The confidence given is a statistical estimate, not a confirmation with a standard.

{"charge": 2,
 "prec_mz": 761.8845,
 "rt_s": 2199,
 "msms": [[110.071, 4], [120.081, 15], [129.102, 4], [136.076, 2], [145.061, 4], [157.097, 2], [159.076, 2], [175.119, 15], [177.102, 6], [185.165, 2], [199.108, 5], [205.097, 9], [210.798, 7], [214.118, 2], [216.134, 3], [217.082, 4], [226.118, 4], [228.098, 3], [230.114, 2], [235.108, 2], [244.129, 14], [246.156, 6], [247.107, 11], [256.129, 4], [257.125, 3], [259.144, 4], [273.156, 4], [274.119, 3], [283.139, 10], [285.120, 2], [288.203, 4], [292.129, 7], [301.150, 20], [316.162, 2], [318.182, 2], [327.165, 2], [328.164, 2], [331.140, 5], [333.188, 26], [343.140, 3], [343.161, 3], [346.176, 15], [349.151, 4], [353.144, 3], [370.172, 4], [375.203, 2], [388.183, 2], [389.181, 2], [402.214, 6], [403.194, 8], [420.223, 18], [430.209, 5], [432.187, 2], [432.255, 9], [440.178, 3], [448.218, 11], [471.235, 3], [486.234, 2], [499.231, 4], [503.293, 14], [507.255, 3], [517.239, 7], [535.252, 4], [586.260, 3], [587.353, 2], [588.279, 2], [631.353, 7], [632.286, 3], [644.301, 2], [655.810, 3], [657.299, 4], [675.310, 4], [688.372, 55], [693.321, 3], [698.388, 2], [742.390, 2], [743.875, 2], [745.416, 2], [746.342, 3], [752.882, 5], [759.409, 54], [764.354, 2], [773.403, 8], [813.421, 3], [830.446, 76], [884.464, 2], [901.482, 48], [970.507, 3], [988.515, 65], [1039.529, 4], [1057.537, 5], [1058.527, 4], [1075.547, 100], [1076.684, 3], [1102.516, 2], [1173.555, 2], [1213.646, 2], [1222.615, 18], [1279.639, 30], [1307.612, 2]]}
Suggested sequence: SGVGFSSAAAGQAVSAR
Confidence in the match: 99%
Elemental formula: C63H103N21O23
Monoisotopic mass: 1521.7536 Da
Precursor mass error: +0.6 ppm
Share of listed intensity explained: 81%
Bonds covered: 15 of 16
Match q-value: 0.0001
Order taken from the database: S1-G2
Fragment matches:
1075.547: y(12)
830.446: y(9)
988.515: y(11)
688.372: y(7)
759.409: y(8)
901.482: y(10)
1279.639: y(14)
333.188: y(3)
301.150: b(4)
1222.615: y(13)
420.223: a(5)
175.119: y(1)
120.081: immonium F
503.293: y(5)
244.129: b(3)
448.218: b(5)
283.139: b(4)-H2O
205.097: internal GF
432.255: y(4)
631.353: y(6)
292.129: internal GFS
517.239: b(6)-H2O
177.102: internal GF-CO
246.156: y(2)
1057.537: y(12)-H2O
430.209: b(5)-H2O
752.882: parent-H2O++
675.310: b(8)-H2O
273.156: a(4)
145.061: b(2)
226.118: b(3)-H2O
129.102: internal GV-CO
1058.527: y(12)-NH3
535.252: b(6)
507.255: a(6)
274.119: internal GFS-H2O
970.507: y(11)-H2O
216.134: a(3)
746.342: b(9)-H2O
813.421: y(9)-NH3
257.125: internal AGQ
693.321: b(8)
235.108: internal FS
316.162: y(3)-NH3
214.118: internal GVG
1173.555: b(14)-NH3
157.097: internal GV
884.464: y(10)-NH3
764.354: b(9)
328.164: internal AAGQ
230.114: internal SAA
159.076: internal SA
742.390: y(8)-NH3

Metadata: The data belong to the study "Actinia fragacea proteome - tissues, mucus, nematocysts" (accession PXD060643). The biological material was derived from Actinia fragacea. Conditions of this sample: material: nematocysts; extract: SDT buffer protein extract, trypsin digest. Proteins were digested with trypsin. Spectra were acquired on Q Exactive HF.